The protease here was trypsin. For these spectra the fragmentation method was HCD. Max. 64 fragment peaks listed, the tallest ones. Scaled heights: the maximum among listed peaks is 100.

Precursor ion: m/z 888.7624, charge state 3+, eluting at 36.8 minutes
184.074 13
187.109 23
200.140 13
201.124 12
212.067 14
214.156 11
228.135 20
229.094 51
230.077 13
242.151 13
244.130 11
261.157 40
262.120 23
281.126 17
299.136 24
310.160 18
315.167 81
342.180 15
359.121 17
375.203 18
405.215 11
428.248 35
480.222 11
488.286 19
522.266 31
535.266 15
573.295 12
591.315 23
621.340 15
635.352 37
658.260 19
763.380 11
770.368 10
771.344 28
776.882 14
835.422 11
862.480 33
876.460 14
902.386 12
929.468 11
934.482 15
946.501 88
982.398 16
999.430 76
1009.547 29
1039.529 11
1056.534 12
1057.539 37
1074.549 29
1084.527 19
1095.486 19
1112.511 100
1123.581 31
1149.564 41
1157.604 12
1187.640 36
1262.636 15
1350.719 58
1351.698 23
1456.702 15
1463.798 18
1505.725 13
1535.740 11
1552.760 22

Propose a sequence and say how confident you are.
NNIYQHNDIPSNMNFNIFNINK (0.99)

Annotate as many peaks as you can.
212.067 [b2-17], 229.094 [b2], 244.130 [y2-17], 261.157 [y2], 281.126 [internal PSN-18], 299.136 [internal PSN], 342.180 [b3], 375.203 [internal FNI], 405.215 [internal IYQ], 480.222 [internal HNDI], 488.286 [y4], 635.352 [y5], 770.368 [b6], 771.344 [b13^2+], 776.882 [y13^2+], 862.480 [y7], 982.398 [b8-17], 999.430 [b8], 1009.547 [y8], 1095.486 [b9-17], 1112.511 [b9], 1123.581 [y9], 1535.740 [y13-17], 1552.760 [y13]
Probably co-isolated: SVQIYIQPDIVFNNK (2+, m/z 889.48): 187.109 [b2], 315.167 [b3], 428.248 [b4], 522.266 [y4], 591.315 [b5], 621.340 [y5], 946.501 [y8], 1187.640 [y10], 1463.798 [y12]